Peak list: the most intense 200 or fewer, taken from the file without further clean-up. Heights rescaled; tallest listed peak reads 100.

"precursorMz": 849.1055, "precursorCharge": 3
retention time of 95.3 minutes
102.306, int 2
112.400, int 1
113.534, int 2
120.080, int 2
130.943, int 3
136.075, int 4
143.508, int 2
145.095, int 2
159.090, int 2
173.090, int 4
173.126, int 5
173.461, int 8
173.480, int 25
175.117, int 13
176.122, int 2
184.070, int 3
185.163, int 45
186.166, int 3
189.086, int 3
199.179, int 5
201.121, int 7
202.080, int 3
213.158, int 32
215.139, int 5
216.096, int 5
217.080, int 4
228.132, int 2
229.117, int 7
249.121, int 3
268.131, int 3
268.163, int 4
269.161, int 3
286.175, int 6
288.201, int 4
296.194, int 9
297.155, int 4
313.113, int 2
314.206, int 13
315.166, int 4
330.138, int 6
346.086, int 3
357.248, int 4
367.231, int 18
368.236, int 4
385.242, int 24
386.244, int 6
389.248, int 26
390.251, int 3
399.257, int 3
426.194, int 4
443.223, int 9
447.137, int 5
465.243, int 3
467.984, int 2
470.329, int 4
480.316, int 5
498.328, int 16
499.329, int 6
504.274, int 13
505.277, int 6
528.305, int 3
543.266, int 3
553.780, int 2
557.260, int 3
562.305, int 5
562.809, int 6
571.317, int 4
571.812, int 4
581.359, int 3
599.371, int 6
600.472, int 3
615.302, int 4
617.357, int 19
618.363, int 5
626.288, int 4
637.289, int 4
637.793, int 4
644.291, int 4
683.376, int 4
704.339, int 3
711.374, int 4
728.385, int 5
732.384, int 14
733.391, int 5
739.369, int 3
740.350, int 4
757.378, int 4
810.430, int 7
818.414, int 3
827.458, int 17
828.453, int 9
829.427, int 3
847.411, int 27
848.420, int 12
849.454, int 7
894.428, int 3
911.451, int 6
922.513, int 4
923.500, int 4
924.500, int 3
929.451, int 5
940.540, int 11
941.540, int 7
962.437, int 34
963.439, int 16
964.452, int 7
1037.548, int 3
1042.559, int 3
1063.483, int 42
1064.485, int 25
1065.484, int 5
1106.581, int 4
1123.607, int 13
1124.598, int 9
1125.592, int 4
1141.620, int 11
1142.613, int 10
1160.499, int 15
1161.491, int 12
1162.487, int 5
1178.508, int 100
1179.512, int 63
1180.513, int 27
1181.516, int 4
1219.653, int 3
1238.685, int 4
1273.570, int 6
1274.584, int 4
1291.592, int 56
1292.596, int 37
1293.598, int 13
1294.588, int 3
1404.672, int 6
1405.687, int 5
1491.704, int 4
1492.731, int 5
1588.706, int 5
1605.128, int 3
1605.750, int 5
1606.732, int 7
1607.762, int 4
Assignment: VITAITNNINSLIDTDDDLDTLR
Chance of being right: 99%
Mods: none
Matched intensity: 77%
Backbone bonds with an ion: 20 of 22
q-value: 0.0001
Stretches of unproven order: V1-I2
Annotated peaks: internal TA-CO (145.095) | internal TA (173.090) | internal SL-CO (173.126) | y1 (175.117) | y1 iso1 (176.122) | internal NS-H2O (184.070) | a2 (185.163) | a2 iso1 (186.166) | internal DT-CO (189.086) | internal SL (201.121) | internal NS (202.080) | b2 (213.158) | internal IT (215.139) | internal TN (216.096) | internal DT (217.080) | internal NI (228.132) | internal ID (229.117) | internal ITA-H2O (268.163) | internal ITA (286.175) | y2 (288.201) | b3-H2O (296.194) | internal INS-H2O (297.155) | b3 (314.206) | internal INS (315.166) | internal TNN (330.138) | internal DDD (346.086) | a4 (357.248) | b4-H2O (367.231) | b4-H2O iso1 (368.236) | b4 (385.242) | b4 iso1 (386.244) | y3 (389.248) | y3 iso1 (390.251) | internal ITAI (399.257) | internal ITNN (443.223) | a5 (470.329) | b5-H2O (480.316) | b5 (498.328) | b5 iso1 (499.329) | y4 (504.274) | y4 iso1 (505.277) | b6-H2O (581.359) | b6 (599.371) | y5 (617.357) | y5 iso1 (618.363) | y11-H2O++ (637.289) | y11-H2O++ iso1 (637.793) | y6 (732.384) | y6 iso1 (733.391) | b8-NH3 (810.430) | b8 (827.458) | y7 (847.411) | y7 iso1 (848.420) | b9 (940.540) | b9 iso1 (941.540) | y8 (962.437) | y8 iso1 (963.439) | b10-NH3 (1037.548) | y9 (1063.483) | y9 iso1 (1064.485) | y9 iso2 (1065.484) | b11-H2O (1123.607) | b11 (1141.620) | y10-H2O (1160.499) | y10 (1178.508) | y10 iso1 (1179.512) | y10 iso2 (1180.513) | y10 iso3 (1181.516) | y11 (1291.592) | y11 iso1 (1292.596) | y11 iso2 (1293.598) | y12 (1404.672) | y12 iso1 (1405.687) | y13 (1491.704) | y14 (1605.750)

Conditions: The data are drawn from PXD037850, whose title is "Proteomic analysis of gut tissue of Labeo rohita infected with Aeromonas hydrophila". organism=Labeo rohita. Conditions of this sample: material: intestine tissue; treatment: vehicle (PBS injection); time: 48 hours post infection. The peptides result from digestion with trypsin. Spectra were acquired by HCD fragmentation; the instrument was Orbitrap Fusion.